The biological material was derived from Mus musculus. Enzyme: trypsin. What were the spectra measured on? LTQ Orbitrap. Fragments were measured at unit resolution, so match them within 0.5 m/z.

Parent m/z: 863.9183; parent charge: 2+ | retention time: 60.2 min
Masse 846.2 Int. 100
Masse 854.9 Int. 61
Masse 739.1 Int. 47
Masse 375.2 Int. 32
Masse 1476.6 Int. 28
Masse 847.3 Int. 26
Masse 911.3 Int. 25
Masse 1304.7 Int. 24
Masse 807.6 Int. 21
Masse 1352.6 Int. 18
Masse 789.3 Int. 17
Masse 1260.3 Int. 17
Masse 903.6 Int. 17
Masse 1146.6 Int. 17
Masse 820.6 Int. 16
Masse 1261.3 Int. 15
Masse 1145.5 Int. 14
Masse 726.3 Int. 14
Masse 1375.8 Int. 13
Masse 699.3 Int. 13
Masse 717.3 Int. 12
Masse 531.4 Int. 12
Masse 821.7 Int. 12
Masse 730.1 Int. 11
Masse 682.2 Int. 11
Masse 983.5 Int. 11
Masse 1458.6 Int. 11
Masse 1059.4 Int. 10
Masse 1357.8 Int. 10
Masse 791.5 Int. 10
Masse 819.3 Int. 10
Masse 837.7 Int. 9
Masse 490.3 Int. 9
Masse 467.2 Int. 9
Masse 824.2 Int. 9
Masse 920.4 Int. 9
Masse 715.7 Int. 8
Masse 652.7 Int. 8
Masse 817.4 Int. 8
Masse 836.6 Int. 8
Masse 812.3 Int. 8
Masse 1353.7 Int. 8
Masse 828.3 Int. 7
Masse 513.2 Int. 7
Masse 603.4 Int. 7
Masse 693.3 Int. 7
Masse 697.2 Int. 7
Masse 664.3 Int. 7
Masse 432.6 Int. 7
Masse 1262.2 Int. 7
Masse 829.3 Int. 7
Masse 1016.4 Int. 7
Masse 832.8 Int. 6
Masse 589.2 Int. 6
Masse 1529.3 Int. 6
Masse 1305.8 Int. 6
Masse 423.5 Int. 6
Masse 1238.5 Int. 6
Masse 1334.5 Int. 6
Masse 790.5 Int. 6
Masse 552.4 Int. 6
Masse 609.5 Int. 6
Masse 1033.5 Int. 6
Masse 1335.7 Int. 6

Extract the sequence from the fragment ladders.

The precursor's neutral mass is 1725.822 Da, given m/z 863.9183 and charge 2+.

y series, C-terminal residue first, counted from water plus a proton (19.018):
y 375.2: +356.2 = an unresolved gap
y 490.3: +115.1 = D
y 603.4: +113.1 = L/I
y 789.3: +185.9 = W
y 903.6: +114.3 = N
y 1016.4: +112.8 = L/I
y 1145.5: +129.1 = E
y 1260.3: +114.8 = D
y 1375.8: +115.5 = D
y 1476.6: +100.8 = T
Going from the last y ion to the whole peptide (MH+): 250.2 = a gap that fits H + L/I, or S + Y (order open)

The b-ion series, read from the N-terminus, with a start of 1.007 (one proton):
b 467.2: +466.2 = an unresolved gap
b 824.2: +357.0 = an unresolved gap
b 1352.6: +528.4 = an unresolved gap
Last b ion to MH+ minus water: 356.2 = an unresolved gap

Partial sequence: <250.2>TDDELNWLD<356.2>. L is written for L/I.

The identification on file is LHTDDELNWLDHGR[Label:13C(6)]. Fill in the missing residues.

- LH: calculated 250.143, observed 250.2
- HGR[Label:13C(6)]: calculated 356.202, observed 356.2
Whole peptide: calculated 1725.817 Da, measured 1725.822.

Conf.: 99%
Peak annotations: 375.2 = y3; 467.2 = b4; 490.3 = y4; 603.4 = y5; 693.3 = b6-H2O; 739.1 = y12^2+; 789.3 = y6; 790.5 = y6 13C; 807.6 = y13^2+; 824.2 = b7; 854.9 = precursor-H2O^2+; 903.6 = y7; 920.4 = b8-H2O; 1016.4 = y8; 1145.5 = y9; 1260.3 = y10; 1261.3 = y10 13C; 1334.5 = b11-H2O; 1352.6 = b11; 1353.7 = b11 13C; 1375.8 = y11; 1458.6 = y12-H2O; 1476.6 = y12